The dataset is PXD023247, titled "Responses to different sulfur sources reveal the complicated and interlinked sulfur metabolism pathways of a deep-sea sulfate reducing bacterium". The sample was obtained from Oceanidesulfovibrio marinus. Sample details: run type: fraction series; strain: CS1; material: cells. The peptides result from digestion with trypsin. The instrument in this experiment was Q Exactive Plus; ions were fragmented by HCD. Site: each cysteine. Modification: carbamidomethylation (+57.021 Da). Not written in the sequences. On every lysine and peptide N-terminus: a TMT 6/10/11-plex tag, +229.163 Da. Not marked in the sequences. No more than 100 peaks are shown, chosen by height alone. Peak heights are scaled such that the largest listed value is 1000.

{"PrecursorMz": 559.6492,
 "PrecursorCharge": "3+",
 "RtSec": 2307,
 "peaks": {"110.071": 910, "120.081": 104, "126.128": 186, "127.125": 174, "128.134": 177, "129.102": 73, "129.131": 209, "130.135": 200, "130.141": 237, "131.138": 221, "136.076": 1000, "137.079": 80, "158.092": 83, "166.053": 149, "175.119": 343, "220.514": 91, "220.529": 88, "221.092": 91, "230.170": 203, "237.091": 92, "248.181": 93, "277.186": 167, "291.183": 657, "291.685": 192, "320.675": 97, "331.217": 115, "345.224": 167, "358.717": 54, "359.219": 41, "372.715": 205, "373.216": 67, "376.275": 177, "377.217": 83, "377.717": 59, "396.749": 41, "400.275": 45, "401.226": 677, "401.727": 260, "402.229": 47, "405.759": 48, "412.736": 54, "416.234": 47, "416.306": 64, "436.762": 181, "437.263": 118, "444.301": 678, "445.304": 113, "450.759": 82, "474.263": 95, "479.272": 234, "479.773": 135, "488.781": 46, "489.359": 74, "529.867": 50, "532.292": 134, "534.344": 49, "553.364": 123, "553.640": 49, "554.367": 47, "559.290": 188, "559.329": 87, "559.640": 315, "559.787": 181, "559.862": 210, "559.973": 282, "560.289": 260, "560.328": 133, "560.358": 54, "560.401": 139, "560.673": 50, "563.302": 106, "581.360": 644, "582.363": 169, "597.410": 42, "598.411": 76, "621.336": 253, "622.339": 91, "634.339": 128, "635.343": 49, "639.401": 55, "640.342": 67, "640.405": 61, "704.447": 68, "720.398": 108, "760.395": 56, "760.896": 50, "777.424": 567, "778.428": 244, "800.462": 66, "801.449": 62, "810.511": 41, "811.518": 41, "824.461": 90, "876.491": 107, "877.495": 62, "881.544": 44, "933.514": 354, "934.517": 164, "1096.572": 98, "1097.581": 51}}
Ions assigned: y1 +R at 175.119; y3 +GI at 345.224; y4 +E at 474.263; y5 +F at 621.336; y6 +V at 720.398; y7 +G at 777.424; y8 +V at 876.491; y9 +G at 933.514; y10 +Y at 1096.572; b1 +T at 331.217; b2 +L at 444.301; b3 +H at 581.360; b3^2 at 291.183; b4^2 +Y at 372.715; b5 +G at 801.449; b5^2 at 401.226; b6^2 +V at 450.759; b7^2 +G at 479.272; y1-17 at 158.092; y7-17 at 760.395; a2 at 416.306; a3 at 553.364; prec-18^3 at 553.640; YG internal at 221.092; H immonium at 110.071; F immonium at 120.081; Y immonium at 136.076; whole tag at 230.170; reporter at 126.128; reporter at 127.125; reporter at 128.134; reporter at 129.131; reporter at 130.135; reporter at 130.141; reporter at 131.138; Y immonium isotope at 137.079; b3^2 isotope at 291.685; b4^2 isotope at 373.216; b5^2 isotope at 401.727; b5^2 2nd isotope at 402.229; b2 isotope at 445.304; b7^2 isotope at 479.773; a3 isotope at 554.367; b3 isotope at 582.363; y5 isotope at 622.339; y7 isotope at 778.428; y8 isotope at 877.495; y9 isotope at 934.517; y10 isotope at 1097.581
Best hit: TLHYGVGVFEGIR (0.99)
Modifications: only the fixed ones | Chemical formula: C75[13C]4H122N19[15N]O20 | Calculated mass: 1675.9249 Da | Precursor error: +0.5 ppm | Bond coverage: 11 of 12 | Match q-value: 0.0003 | Protein: Branched-chain-amino-acid aminotransferase (ilvE, A0A6P1ZGY0)